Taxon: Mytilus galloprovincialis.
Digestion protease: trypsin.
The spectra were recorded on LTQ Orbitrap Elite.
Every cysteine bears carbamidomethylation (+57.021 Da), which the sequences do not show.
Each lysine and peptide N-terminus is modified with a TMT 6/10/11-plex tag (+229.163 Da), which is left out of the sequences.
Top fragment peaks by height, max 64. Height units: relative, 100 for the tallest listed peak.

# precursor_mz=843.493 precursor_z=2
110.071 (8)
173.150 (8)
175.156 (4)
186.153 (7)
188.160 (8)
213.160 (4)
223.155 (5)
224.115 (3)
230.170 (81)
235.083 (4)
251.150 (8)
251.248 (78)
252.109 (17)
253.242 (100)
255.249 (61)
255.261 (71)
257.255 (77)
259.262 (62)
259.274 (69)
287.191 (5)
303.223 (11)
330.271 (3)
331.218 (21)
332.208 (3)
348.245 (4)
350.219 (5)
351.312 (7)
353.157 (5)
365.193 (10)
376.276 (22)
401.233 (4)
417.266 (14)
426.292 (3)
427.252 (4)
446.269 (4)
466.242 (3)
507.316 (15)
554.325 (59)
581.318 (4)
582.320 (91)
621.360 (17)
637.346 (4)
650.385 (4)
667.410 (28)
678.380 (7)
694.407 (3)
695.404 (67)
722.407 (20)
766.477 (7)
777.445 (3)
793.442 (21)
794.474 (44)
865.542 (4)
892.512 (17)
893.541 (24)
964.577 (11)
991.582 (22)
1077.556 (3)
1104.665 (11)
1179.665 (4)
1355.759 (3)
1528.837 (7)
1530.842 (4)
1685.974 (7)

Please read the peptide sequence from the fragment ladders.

Precursor neutral mass is 1684.971 Da (m/z 843.493, charge state 2+).

Starting from water plus a proton (19.018), the y series reads from the C-terminus:
y1 376.276: +357.258 = K(+229.16)
y2 507.316: +131.040 = M
y3 621.360: +114.044 = N
y4 722.407: +101.047 = T
y5 793.442: +71.035 = A
y6 892.512: +99.070 = V
y7 991.582: +99.070 = V
y8 1104.665: +113.083 = L/I
y10 1355.759: +251.094 = a gap (could be H + N, in either order)
Last y ion to whole peptide (MH+): 330.22 = T with the terminal +229.16

The b series goes from the N-terminus, and its starting value is a proton (1.007):
b1 331.218: +330.211 = T with the terminal +229.16
b3 582.320: +251.102 = a gap (could be H + N, in either order)
b4 695.404: +113.084 = L/I
b5 794.474: +99.070 = V
b6 893.541: +99.067 = V
b7 964.577: +71.036 = A
b9 1179.665: +215.088 = a gap (could be N + T, or Q + S, in either order)
Remainder from the last b ion to MH+ minus water: 488.30 = a gap (could be K(+229.16) + M, in either order)

Together the steps give T{251.102}LVVATNMK, with each open stretch written as its mass. Leu and Ile weigh the same, so both are written L.

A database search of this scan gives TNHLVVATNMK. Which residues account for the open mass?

- NH: calculated 251.102, observed 251.102
Total: 1684.970 Da calculated, 1684.971 Da from the precursor.

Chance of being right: 0.99
Labelled peaks: {"110.071": "imm H", "230.170": "tag ion", "303.223": "a1", "331.218": "b1", "350.219": "int(HLV)", "365.193": "int(NHL)", "376.276": "y1", "417.266": "a2", "427.252": "b2-H2O", "507.316": "y2", "554.325": "a3", "582.320": "b3", "621.360": "y3", "667.410": "a4", "695.404": "b4", "722.407": "y4", "766.477": "a5", "777.445": "b5-NH3", "793.442": "y5", "794.474": "b5", "865.542": "a6", "892.512": "y6", "893.541": "b6", "964.577": "b7", "991.582": "y7", "1104.665": "y8", "1179.665": "b9", "1355.759": "y10", "1685.974": "p"}